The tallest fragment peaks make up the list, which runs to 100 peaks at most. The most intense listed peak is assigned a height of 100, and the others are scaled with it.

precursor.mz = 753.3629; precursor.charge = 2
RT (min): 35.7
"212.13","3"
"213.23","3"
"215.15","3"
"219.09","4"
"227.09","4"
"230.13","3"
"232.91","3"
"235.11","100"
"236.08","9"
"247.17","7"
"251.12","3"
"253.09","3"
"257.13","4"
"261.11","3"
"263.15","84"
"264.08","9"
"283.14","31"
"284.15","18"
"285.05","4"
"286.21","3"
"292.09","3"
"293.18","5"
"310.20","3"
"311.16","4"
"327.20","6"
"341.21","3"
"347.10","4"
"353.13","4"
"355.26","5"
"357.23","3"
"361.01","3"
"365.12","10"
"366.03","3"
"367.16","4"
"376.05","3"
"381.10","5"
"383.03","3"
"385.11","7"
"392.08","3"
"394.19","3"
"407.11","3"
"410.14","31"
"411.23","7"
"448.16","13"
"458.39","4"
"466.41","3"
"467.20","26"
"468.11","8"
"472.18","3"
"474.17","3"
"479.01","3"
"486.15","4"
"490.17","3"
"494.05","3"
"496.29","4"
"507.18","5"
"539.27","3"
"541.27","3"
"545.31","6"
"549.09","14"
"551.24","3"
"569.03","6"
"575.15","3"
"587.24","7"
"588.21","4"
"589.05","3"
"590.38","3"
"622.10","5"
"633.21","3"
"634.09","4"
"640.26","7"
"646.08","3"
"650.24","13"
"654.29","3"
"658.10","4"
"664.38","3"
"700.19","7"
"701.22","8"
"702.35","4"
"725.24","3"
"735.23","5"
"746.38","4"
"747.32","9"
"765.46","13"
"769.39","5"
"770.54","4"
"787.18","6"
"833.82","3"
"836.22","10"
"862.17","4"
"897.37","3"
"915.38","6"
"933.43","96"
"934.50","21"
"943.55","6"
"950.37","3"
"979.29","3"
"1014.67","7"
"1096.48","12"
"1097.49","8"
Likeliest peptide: YVFYPADTTTAEK
Reliability: very strong, 99%
Close rivals: none close
Modified residues: none
Monoisotopic mass: 1504.7086 Da
Cleavages seen: 8 of 12
Source protein: Uncharacterized lipoprotein YerH (yerH, O34629)
Residues: 280-292
Protein's organism: Bacillus subtilis
Neutral mass: 1504.711 Da
Order taken from the database: Y1-V2, A11-K13
Interpreted peaks: 235.11 -> a2 | 263.15 -> b2 | 347.10 -> y3 | 392.08 -> b3-H2O | 410.14 -> b3 | 411.23 -> b3 isotope | 448.16 -> y4 | 467.20 -> y9++ | 545.31 -> a4 | 549.09 -> y5 or y10++ | 633.21 -> y6-NH3 | 650.24 -> y6 | 747.32 -> y7-H2O | 765.46 -> y7 | 836.22 -> y8 | 915.38 -> y9-H2O | 933.43 -> y9 | 934.50 -> y9 isotope | 1096.48 -> y10 | 1097.49 -> y10 isotope

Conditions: The sample was obtained from Bacillus subtilis subsp. subtilis NCIB 3610 = ATCC 6051 = DSM 10. Conditions of this sample: strain: NCIB 3610; material: pellicle biofilm cells; time: 32 h. Enzyme: trypsin. How were the ions fragmented? By HCD. Fragment m/z values are accurate only to about 0.5.